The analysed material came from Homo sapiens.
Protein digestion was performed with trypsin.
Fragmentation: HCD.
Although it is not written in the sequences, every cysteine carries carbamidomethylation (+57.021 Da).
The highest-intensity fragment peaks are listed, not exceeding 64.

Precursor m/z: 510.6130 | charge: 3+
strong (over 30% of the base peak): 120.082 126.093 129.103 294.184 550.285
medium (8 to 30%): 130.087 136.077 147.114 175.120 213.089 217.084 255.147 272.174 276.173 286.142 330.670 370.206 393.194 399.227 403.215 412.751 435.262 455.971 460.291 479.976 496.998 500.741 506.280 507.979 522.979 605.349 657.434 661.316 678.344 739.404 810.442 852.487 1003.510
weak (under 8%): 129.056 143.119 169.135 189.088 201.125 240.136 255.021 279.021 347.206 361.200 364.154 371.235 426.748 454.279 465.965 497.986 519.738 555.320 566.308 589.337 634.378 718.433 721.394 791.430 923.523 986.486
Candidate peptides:
* [Acetyl]-KDIKPDLQFMPR (99%)
Mods: acetylation on the N-terminus | Elemental formula: C69H112N18O19S | Share of listed intensity explained: 39% | Cleavages seen: 9 of 11
Assignments: 120.082 imm. F | 143.119 a1 | 175.120 y1 | 255.147 y2-17 | 272.174 y2 | 286.142 b2 | 361.200 b6-18^2 | 370.206 b6^2 | 371.235 a3 | 399.227 b3 | 403.215 y3 | 426.748 b7^2 | 550.285 y4 | 566.308 y9^2 | 661.316 y5-17 | 678.344 y5 | 721.394 b6-18 | 739.404 b6 | 791.430 y6 | 852.487 b7 | 986.486 y8-17 | 1003.510 y8